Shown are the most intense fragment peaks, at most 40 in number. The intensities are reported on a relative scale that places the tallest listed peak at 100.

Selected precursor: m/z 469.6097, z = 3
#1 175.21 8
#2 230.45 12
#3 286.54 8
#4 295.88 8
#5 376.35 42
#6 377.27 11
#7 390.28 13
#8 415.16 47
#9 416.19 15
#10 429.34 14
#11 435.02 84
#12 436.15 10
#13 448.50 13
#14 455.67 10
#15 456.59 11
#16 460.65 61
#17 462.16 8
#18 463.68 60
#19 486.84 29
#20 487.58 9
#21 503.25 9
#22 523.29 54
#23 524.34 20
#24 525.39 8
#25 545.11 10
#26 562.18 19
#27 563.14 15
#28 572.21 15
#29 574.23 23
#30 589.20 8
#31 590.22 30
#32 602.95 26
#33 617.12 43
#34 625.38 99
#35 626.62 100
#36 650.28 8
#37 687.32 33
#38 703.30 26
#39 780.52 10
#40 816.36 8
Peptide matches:
#1 [TMT6plex]-C[Carbamidomethyl]LSLLRPYR, 99%
Mods: a TMT 6/10/11-plex tag on the N-terminus and carbamidomethylation on C1 | Chemical formula: C60[13C]4H108N17[15N]O15S | Theoretical neutral mass: 1405.8067 Da | Precursor error: +0.4 ppm | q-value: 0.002 | Protein match: KIF-binding protein (Kifbp, Q6ZPU9) | Location: 117-125 | Neutral mass: 1405.807 Da | Order not shown by the fragments: P7-Y8
Labelled peaks:
* 435.02 = y3
* 463.68 = precursor-H2O+++
* 617.12 = b8++
* 590.22 = b3
* 486.84 = b6++
* 703.30 = b4
* 574.23 = y4-NH3
* 562.18 = a3
* 572.21 = b3-H2O
* 390.28 = b1
* 436.15 = y3 iso1
* 503.25 = b2
* 175.21 = y1
* 816.36 = b5

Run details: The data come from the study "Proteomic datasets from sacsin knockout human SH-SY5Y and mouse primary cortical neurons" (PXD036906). Origin (species): Mus musculus. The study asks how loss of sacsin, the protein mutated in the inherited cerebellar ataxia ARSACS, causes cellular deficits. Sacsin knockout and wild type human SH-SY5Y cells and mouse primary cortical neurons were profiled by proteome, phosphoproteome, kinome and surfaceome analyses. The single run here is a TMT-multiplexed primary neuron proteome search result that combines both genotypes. Protein digestion was performed with trypsin. The experiment used CID for fragmentation. Expect fragment mass errors of up to 0.5 m/z.